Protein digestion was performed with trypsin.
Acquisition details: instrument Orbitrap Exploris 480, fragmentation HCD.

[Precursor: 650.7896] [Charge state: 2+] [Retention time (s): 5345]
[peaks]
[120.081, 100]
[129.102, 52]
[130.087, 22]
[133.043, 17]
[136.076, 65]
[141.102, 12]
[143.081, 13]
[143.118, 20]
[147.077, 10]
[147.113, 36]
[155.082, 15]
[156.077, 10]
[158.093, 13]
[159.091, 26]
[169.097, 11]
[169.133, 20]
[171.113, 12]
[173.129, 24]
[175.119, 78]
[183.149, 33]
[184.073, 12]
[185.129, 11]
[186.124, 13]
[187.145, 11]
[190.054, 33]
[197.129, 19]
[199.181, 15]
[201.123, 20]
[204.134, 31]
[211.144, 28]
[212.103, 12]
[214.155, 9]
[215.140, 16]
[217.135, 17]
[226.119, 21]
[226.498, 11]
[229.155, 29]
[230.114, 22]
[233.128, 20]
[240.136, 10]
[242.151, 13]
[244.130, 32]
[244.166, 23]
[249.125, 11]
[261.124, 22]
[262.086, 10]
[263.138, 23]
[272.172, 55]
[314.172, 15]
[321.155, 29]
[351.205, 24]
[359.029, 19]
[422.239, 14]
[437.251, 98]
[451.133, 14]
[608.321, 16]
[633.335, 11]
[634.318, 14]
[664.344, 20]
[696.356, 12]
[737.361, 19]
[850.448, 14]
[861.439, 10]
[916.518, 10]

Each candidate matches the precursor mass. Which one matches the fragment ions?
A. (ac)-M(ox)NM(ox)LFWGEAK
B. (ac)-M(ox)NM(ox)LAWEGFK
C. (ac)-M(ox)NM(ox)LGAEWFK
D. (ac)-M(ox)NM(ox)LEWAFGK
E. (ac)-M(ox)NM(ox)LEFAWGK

Final answer: D, (ac)-M(ox)NM(ox)LEWAFGK.

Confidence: 99%
Assigned peaks: [(120.081, "immonium F"), (129.102, "y1-H2O"), (147.113, "y1"), (190.054, "b1"), (204.134, "y2"), (159.091, "immonium W"), (351.205, "y3"), (130.087, "y1-NH3"), (737.361, "y6"), (608.321, "y5"), (422.239, "y4"), (850.448, "y7"), (451.133, "b3"), (186.124, "y2-H2O")]